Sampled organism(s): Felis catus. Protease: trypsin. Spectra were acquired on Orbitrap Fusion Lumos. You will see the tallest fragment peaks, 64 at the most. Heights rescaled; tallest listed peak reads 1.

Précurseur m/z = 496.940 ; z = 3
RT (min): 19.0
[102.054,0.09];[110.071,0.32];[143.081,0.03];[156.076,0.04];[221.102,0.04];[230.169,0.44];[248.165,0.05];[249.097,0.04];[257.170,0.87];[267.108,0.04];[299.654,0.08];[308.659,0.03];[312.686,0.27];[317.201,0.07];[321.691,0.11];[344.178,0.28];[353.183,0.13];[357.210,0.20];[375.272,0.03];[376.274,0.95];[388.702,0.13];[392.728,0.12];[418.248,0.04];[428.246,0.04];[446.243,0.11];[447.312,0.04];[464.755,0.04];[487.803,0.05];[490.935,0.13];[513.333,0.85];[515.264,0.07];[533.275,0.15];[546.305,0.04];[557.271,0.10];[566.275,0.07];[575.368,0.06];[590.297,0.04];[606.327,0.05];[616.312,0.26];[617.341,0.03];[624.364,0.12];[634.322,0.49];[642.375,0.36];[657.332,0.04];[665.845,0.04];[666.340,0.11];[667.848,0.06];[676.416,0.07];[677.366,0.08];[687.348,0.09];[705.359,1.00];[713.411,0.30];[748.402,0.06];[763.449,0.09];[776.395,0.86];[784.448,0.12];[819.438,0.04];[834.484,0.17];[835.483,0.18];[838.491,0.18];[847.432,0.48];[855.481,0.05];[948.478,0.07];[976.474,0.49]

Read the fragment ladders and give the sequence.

The 3+ precursor ion, m/z 496.940, has neutral mass 1487.798 Da.

y ions: C-terminus first, starting mass water plus a proton (19.018):
y1 376.274: +357.256 = K(+229.16)
y2 513.333: +137.059 = H
y3 642.375: +129.042 = E
y4 713.411: +71.036 = A
y5 784.448: +71.037 = A
y6 855.481: +71.033 = A
From the end of the y ladder to the whole peptide (MH+): 633.32 = a stretch that the mass alone does not identify

b series, reading in from the N-terminus, initial value a proton (1.007):
b1 317.201: +316.194 = S with the terminal +229.16
b2 446.243: +129.042 = E
b3 533.275: +87.032 = S
b4 634.322: +101.047 = T
b5 705.359: +71.037 = A
b6 776.395: +71.036 = A
b7 847.432: +71.037 = A
b8 976.474: +129.042 = E
Difference between MH+ less water and the last b ion: 494.32 = a gap that fits H + K(+229.16) (order open)

Spectrum assigned to (tmt)-SESTAAAEHK(tmt) (calc. 1487.799 Da).

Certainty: 99%
Peaks accounted for:
y1: 376.27
y2: 513.33
y2++: 257.17
y3: 642.38
y3++: 321.69
y4: 713.41
y4++: 357.21
y5: 784.45
y5++: 392.73
y6: 855.48
y6++: 428.25
b1: 317.20
b2: 446.24
b3: 533.28
b4: 634.32
b5: 705.36
b6: 776.40
b7: 847.43
b8: 976.47
b9++: 557.27
y3-H2O: 624.36
y3-H2O++: 312.69
b3-H2O: 515.26
b4-H2O: 616.31
b5-H2O: 687.35
a2: 418.25
a4: 606.33
a5: 677.37
a6: 748.40
a7: 819.44
a8: 948.48
precursor-H2O+++: 490.94
internal AA: 143.08
internal EH-H2O: 249.10
internal EH: 267.11
Imm-E: 102.05
Imm-H: 110.07
cleaved tag: 230.17